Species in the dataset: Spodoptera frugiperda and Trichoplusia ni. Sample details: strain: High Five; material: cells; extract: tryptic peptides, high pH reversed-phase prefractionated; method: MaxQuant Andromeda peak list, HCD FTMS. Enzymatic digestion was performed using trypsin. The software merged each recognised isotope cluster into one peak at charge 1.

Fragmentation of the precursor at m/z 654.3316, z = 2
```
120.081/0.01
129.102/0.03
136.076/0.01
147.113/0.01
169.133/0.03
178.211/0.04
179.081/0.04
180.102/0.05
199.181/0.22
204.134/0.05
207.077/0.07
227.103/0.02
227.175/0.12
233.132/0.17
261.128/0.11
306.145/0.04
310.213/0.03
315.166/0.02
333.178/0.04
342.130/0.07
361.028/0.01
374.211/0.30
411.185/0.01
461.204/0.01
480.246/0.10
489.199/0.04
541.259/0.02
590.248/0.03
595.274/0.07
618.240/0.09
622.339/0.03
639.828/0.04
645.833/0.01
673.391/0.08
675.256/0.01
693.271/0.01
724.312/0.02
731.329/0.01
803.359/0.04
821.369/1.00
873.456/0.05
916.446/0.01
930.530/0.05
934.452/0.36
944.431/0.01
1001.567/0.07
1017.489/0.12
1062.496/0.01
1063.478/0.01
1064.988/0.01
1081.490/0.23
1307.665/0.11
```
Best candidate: LIM[+15.9949]LPEDFEGK
Chance of being right: 50%
Not ruled out: LLM[+15.9949]LPEDFEGK [50%]
Measured neutral mass: 1306.649 Da
Matched peaks, taking the likeliest candidate: [(147.113, "y1+"), (204.134, "y2+"), (333.178, "y3+"), (480.246, "y4+"), (595.274, "y5+"), (724.312, "y6+"), (821.369, "y7+"), (411.185, "y7++"), (934.452, "y8+"), (1081.490, "y9+"), (227.175, "b2+"), (374.211, "b3+"), (129.102, "y1-H2O+"), (315.166, "y3-H2O+"), (803.359, "y7-H2O+"), (916.446, "y8-H2O+"), (1017.489, "y9-CH4SO+"), (1063.478, "y9-H2O+"), (310.213, "b3-CH4SO+"), (199.181, "a2+"), (227.103, "PE internal"), (233.132, "IM[+15.9949]-CO internal"), (261.128, "IM[+15.9949] internal"), (342.130, "PED internal"), (489.199, "PEDF internal"), (618.240, "PEDFE internal"), (120.081, "imm F")]